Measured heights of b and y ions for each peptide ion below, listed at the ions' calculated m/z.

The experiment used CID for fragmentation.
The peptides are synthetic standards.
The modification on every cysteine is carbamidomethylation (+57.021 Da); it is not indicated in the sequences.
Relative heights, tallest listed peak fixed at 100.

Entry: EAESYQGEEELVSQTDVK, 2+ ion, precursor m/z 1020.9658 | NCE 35
361.208 6 <y3>
462.256 6 <y4>
574.296 1 <y10++>
580.225 3 <b5>
590.314 5 <y5>
638.817 3 <y11++>
667.328 2 <y12++>
677.346 100 <y6>
708.284 5 <b6>
731.357 4 <y13++>
765.305 2 <b7>
776.415 30 <y7>
812.889 6 <y14++>
856.405 6 <y15++>
889.499 20 <y8>
894.348 5 <b8>
920.926 4 <y16++>
956.445 37 <y17++>
1147.584 16 <y10>
1152.433 7 <b10>
1265.517 14 <b11>
1276.627 6 <y11>
1333.648 35 <y12>
1364.585 39 <b12>
1451.617 3 <b13>
1461.707 13 <y13>
1579.676 3 <b14>
1624.770 6 <y14>
1680.724 2 <b15>
1711.802 3 <y15>
1795.750 2 <b16>
1894.819 3 <b17>

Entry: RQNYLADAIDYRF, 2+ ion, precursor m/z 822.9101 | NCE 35
322.187 1 <y2>
450.217 1 <y7++>
485.251 66 <y3>
485.735 13 <y8++>
600.278 1 <y4>
675.357 5 <b5>
713.362 1 <y5>
740.371 35 <b12++>
746.394 3 <b6>
784.399 30 <y6>
861.421 41 <b7>
899.426 2 <y7>
932.458 3 <b8>
1045.542 3 <b9>
1160.569 100 <b10>
1323.633 2 <b11>
1488.712 1 <y12>

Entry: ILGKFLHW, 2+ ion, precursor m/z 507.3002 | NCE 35
205.097 7 <y1>
227.175 24 <b2>
280.184 2 <b5++>
284.197 3 <b3>
336.726 1 <b6++>
342.156 17 <y2>
365.705 2 <y5++>
394.216 50 <y6++>
405.255 31 <b7++>
412.292 9 <b4>
450.758 67 <y7++>
455.240 9 <y3>
559.360 8 <b5>
602.309 12 <y4>
672.444 10 <b6>
730.404 4 <y5>
787.425 100 <y6>
809.503 26 <b7>
900.509 10 <y7>

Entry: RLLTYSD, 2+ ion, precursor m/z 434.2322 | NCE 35
134.045 21 <y1>
221.077 55 <y2>
242.666 1 <b4++>
270.192 4 <b2>
324.197 2 <b5++>
367.713 26 <b6++>
383.277 23 <b3>
384.140 26 <y3>
484.324 27 <b4>
485.188 26 <y4>
598.272 4 <y5>
647.388 100 <b5>
734.420 100 <b6>

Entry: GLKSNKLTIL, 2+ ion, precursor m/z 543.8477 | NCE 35
171.113 8 <b2>
245.186 16 <y2>
299.208 9 <b3>
346.234 6 <y3>
371.235 9 <b7++>
386.240 6 <b4>
421.758 12 <b8++>
459.318 66 <y4>
478.300 100 <b9++>
500.283 12 <b5>
515.337 17 <y9++>
587.413 3 <y5>
628.378 11 <b6>
701.456 9 <y6>
741.462 33 <b7>
788.488 47 <y7>
842.509 33 <b8>
916.583 8 <y8>
955.594 5 <b9>

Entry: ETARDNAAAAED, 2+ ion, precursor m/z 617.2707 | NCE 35
231.098 1 <b2>
263.087 16 <y2>
334.124 23 <y3>
344.156 1 <b6++>
405.162 18 <y4>
450.712 11 <b9++>
458.236 3 <b4>
466.707 2 <y9++>
476.199 9 <y5>
486.231 31 <b10++>
502.226 2 <y10++>
547.236 3 <y6>
550.752 100 <b11++>
552.749 5 <y11++>
573.263 12 <b5>
661.279 2 <y7>
687.306 3 <b6>
758.343 14 <b7>
776.306 1 <y8>
829.380 31 <b8>
900.417 53 <b9>
971.454 61 <b10>
1003.444 4 <y10>

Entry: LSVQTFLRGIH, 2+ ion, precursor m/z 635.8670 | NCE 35
201.123 1 <b2>
269.161 3 <y2>
300.192 6 <b3>
326.182 8 <y3>
371.722 4 <y6++>
422.245 3 <y7++>
428.250 4 <b4>
473.279 9 <b8++>
482.283 16 <y4>
486.275 37 <y8++>
501.790 11 <b9++>
529.298 8 <b5>
535.809 65 <y9++>
558.332 11 <b10++>
579.325 30 <y10++>
595.367 24 <y5>
742.436 25 <y6>
789.451 3 <b7>
843.484 43 <y7>
945.552 18 <b8>
971.542 18 <y8>
1002.573 10 <b9>
1070.611 4 <y9>
1115.657 100 <b10>

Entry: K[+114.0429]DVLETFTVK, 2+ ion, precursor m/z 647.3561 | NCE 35
246.181 5 <y2>
347.229 14 <y3>
358.172 35 <b2>
457.241 45 <b3>
494.297 14 <y4>
524.769 3 <b8++>
570.325 29 <b4>
574.303 2 <b9++>
595.345 50 <y5>
699.367 24 <b5>
724.388 60 <y6>
800.415 9 <b6>
837.472 100 <y7>
936.540 87 <y8>
947.483 12 <b7>
1048.531 8 <b8>
1051.567 19 <y9>
1147.599 14 <b9>

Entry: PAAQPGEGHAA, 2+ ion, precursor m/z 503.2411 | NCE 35
169.097 8 <b2>
240.134 12 <b3>
298.151 2 <y3>
355.172 6 <y4>
368.193 37 <b4>
419.196 8 <y9++>
423.199 33 <b9++>
454.715 2 <y10++>
458.717 37 <b10++>
465.246 9 <b5>
484.215 2 <y5>
522.267 2 <b6>
541.237 3 <y6>
638.289 100 <y7>
651.310 9 <b7>
708.331 2 <b8>
766.348 4 <y8>
837.385 16 <y9>
845.390 2 <b9>
908.422 3 <y10>

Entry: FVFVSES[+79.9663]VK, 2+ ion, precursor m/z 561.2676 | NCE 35
246.181 4 <y2>
247.144 36 <b2>
315.131 3 <y5++>
364.665 1 <y6++>
394.213 15 <b3>
413.180 4 <y3>
438.199 9 <y7++>
487.733 3 <y8++>
493.281 12 <b4>
542.222 11 <y4>
580.313 2 <b5>
629.254 32 <y5>
709.356 3 <b6>
728.323 24 <y6>
875.391 100 <y7>
876.354 37 <b7>
974.459 3 <y8>
975.422 1 <b8>

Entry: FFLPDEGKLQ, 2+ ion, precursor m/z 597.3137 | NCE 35
260.160 2 <y2>
295.144 51 <b2>
393.703 11 <y7++>
408.228 34 <b3>
445.277 3 <y4>
450.245 28 <y8++>
523.779 5 <y9++>
574.320 13 <y5>
620.308 1 <b5>
689.346 2 <y6>
749.350 2 <b6>
786.399 100 <y7>
899.483 16 <y8>
934.467 2 <b8>
1046.552 2 <y9>
1047.551 6 <b9>

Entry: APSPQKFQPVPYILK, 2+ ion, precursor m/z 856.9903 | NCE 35
260.197 3 <y2>
373.281 5 <y3>
481.241 3 <b5>
536.344 3 <y4>
540.795 2 <b10++>
552.826 1 <y9++>
589.322 1 <b11++>
609.336 11 <b6>
616.874 8 <y10++>
633.397 74 <y5>
670.854 3 <b12++>
680.903 4 <y11++>
727.396 15 <b13++>
729.429 100 <y12++>
732.465 3 <y6>
756.404 7 <b7>
772.945 59 <y13++>
783.938 13 <b14++>
821.472 9 <y14++>
829.518 68 <y7>
884.462 26 <b8>
957.577 6 <y8>
981.515 2 <b9>
1080.584 75 <b10>
1104.645 44 <y9>
1177.636 1 <b11>
1232.740 15 <y10>
1340.700 8 <b12>
1360.799 1 <y11>
1453.784 14 <b13>
1457.851 6 <y12>
1544.884 5 <y13>
1566.868 5 <b14>

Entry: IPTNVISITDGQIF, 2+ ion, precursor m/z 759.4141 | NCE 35
279.170 16 <y2>
525.303 16 <b5>
579.277 8 <y5>
638.387 72 <b6>
680.325 56 <y6>
725.419 16 <b7>
793.409 16 <y7>
838.503 80 <b8>
880.441 44 <y8>
939.551 12 <b9>
993.525 12 <y9>
1054.578 8 <b10>
1239.658 100 <b12>

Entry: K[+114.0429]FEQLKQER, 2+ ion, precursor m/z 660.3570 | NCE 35
304.162 20 <y2>
337.203 1 <y5++>
390.214 30 <b2>
432.220 55 <y3>
465.754 3 <y7++>
508.780 1 <b7++>
519.256 38 <b3>
539.288 13 <y8++>
560.315 69 <y4>
573.301 5 <b8++>
647.315 10 <b4>
673.399 48 <y5>
760.399 34 <b5>
801.458 60 <y6>
888.494 14 <b6>
930.500 100 <y7>
1016.552 6 <b7>
1077.569 18 <y8>
1145.595 20 <b8>